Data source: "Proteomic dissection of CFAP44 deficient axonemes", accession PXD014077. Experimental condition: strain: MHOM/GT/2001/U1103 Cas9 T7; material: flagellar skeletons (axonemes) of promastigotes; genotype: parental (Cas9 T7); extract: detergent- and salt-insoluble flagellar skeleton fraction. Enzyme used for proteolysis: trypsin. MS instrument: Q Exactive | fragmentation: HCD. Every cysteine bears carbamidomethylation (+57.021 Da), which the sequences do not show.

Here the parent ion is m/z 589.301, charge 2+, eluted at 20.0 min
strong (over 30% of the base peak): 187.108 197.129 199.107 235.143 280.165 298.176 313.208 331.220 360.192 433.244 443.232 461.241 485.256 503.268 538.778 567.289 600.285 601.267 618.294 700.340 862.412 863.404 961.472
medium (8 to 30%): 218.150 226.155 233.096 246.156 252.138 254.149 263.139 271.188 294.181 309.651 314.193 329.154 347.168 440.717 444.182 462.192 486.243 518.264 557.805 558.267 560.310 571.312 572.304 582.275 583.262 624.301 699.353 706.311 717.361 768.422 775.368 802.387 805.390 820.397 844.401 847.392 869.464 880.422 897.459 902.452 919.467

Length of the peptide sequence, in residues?
Its length is 10 residues.

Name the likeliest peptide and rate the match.
TPVYVN(+0.98)GDRR
Conf.: almost certain

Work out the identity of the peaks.
197.129 [int(PV)], 199.107 [b2], 235.143 [int(VY-CO)], 263.139 [int(VY)], 280.165 [b3-H2O], 298.176 [b3], 309.651 [y5++], 313.208 [y2-H2O], 314.193 [y2-NH3], 329.154 [int(GDR)], 331.220 [y2], 360.192 [int(PVY)], 433.244 [a4], 440.717 [y7++], 443.232 [b4-H2O], 444.182 [int(N(+0.98)GDR)], 461.241 [b4], 485.256 [y4-H2O], 486.243 [y4-NH3], 503.268 [y4], 538.778 [y9++], 560.310 [b5], 600.285 [y5-H2O], 601.267 [y5-NH3], 618.294 [y5], 699.353 [y6-H2O], 700.340 [y6-NH3], 717.361 [y6], 862.412 [y7-H2O], 863.404 [y7-NH3], 880.422 [y7]

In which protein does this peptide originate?
Dynein heavy chain (LMXM_33_3880, E9B5I1), residues 4600 to 4609.

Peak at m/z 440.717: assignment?
The signal at m/z 440.717 corresponds to y7++, namely the last 7 residues (YVNGDRR), charge 2+.

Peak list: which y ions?
y2, y4, y5, y6, y7 and y9.

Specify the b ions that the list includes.
b2, b3, b4 and b5.